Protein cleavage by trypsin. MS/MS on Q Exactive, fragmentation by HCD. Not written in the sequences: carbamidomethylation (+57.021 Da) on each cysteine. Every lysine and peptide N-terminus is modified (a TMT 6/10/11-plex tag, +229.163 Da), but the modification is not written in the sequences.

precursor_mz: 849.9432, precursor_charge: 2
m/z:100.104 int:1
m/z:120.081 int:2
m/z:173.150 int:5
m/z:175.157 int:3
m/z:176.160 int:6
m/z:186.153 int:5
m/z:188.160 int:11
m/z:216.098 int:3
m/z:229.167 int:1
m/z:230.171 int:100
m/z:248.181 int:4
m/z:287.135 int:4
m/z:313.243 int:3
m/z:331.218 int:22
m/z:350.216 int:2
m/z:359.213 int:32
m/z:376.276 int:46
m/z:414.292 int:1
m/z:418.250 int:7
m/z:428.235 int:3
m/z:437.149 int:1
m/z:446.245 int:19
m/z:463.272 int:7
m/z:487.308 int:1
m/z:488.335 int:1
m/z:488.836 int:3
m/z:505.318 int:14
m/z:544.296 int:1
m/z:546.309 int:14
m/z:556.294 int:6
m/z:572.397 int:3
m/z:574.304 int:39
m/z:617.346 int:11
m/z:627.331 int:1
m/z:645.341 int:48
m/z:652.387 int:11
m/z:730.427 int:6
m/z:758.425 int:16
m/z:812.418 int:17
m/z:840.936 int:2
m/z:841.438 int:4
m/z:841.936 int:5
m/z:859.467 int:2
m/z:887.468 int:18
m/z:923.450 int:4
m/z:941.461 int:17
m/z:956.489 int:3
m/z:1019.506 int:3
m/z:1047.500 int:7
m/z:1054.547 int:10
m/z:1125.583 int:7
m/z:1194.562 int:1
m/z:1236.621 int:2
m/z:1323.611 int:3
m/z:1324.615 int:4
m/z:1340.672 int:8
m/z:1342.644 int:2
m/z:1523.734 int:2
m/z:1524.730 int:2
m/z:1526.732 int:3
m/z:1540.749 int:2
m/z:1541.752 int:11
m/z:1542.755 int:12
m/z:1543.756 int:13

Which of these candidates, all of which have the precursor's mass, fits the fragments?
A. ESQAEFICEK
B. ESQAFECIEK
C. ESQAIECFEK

Candidate C, ESQAIECFEK. Series b and y, matched ions: 12 for A, 12 for B and 17 for C.

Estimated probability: 99%
Assigned peaks:
120.081  Imm-F
216.098  int. SQ
230.171  whole tag
287.135  int. SQA
331.218  a(1)
359.213  b(1)
376.276  y(1)
418.250  a(2)
428.235  b(2)-18
437.149  int. ECF
446.245  b(2)
487.308  y(2)-18
505.318  y(2)
546.309  a(3)
556.294  b(3)-18
574.304  b(3)
617.346  a(4)
645.341  b(4)
652.387  y(3)
730.427  a(5)
758.425  b(5)
812.418  y(4)
840.936  precursor-18^2
841.438  precursor-18^2 M+1
841.936  precursor-18^2 M+2
887.468  b(6)
923.450  y(5)-18
941.461  y(5)
1019.506  a(7)
1047.500  b(7)
1054.547  y(6)
1125.583  y(7)
1194.562  b(8)
1236.621  y(8)-17
1323.611  b(9)
1324.615  b(9) M+1
1340.672  y(9)